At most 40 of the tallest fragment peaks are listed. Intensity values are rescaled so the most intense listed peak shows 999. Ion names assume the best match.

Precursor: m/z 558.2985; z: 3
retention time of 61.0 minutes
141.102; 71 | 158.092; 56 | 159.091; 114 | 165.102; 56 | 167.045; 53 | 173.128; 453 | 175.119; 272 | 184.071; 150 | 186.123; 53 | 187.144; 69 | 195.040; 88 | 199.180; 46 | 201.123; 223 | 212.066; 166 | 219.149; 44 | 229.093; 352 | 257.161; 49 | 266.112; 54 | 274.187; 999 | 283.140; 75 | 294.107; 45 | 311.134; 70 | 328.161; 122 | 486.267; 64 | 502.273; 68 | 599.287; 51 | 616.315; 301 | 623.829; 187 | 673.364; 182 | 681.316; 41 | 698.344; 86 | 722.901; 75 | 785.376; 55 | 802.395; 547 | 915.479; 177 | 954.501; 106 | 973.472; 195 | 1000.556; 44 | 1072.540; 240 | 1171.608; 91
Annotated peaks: y(1)-NH3 (158.092); internal LS-CO (173.128); y(1) (175.119); internal LS (201.123); b(2)-NH3 (212.066); b(2) (229.093); y(2)-NH3 (257.161); y(2) (274.187); b(3)-NH3 (311.134); b(3) (328.161); y(8)(2+) (486.267); y(10)(2+) (623.829); y(11)(2+) (673.364); internal PLSRED (698.344); y(12)(2+) (722.901); y(8)-NH3 (954.501)
Proposed peptide: NNVVFQPLSREDVR
Confidence: 90%
Runners-up: none in contention
Mods: none | Elemental formula: C72H117N23O23 | Observed mass: 1671.874 Da | Residues the ladder does not order: F5-Q6, P7-D12

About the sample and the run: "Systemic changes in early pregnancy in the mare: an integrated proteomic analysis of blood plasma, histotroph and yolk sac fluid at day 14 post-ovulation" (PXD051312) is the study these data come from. The sample was prepared from Equus caballus. For digestion, trypsin was used. Fragmentation | HCD.